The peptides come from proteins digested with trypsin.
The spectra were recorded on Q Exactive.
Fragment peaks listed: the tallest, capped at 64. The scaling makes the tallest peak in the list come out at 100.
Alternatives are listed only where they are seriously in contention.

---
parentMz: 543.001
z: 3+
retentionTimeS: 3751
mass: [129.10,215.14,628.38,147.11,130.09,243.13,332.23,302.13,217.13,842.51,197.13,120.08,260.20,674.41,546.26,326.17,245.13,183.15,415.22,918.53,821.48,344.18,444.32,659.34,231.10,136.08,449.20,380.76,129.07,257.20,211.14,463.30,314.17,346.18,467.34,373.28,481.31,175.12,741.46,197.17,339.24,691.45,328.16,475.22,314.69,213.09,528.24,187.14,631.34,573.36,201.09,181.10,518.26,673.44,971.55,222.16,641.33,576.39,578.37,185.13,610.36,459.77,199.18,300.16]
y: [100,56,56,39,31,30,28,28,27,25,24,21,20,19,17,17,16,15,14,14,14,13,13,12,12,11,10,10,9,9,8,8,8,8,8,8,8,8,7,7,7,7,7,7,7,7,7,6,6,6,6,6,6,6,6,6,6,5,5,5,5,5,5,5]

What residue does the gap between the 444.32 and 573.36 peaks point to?
They sit 129.04 apart, and that matches glutamate (E) (residue mass 129.04).

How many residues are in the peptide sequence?
14 residues long.

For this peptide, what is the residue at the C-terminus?
K, lysine.

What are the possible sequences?
EIKKPLPFTEALIK (confident)

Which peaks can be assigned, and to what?
120.08 = imm(F) | 129.10 = y1-H2O | 130.09 = y1-NH3 | 147.11 = y1 | 187.14 = y3++ | 215.14 = a2 | 243.13 = b2 | 260.20 = y2 | 302.13 = int. TEA | 314.17 = int. EAL | 328.16 = int. PFT-H2O | 339.24 = int. KPL | 346.18 = int. PFT | 373.28 = y3 | 415.22 = int. TEAL | 444.32 = y4 | 449.20 = int. FTEA | 459.77 = y8++ | 467.34 = int. IKKP | 475.22 = int. PFTE | 481.31 = b4-H2O | 546.26 = int. PFTEA | 573.36 = y5 | 578.37 = b5-H2O | 659.34 = int. PFTEAL | 674.41 = y6 | 691.45 = b6-H2O | 821.48 = y7 | 918.53 = y8

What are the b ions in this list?
b2.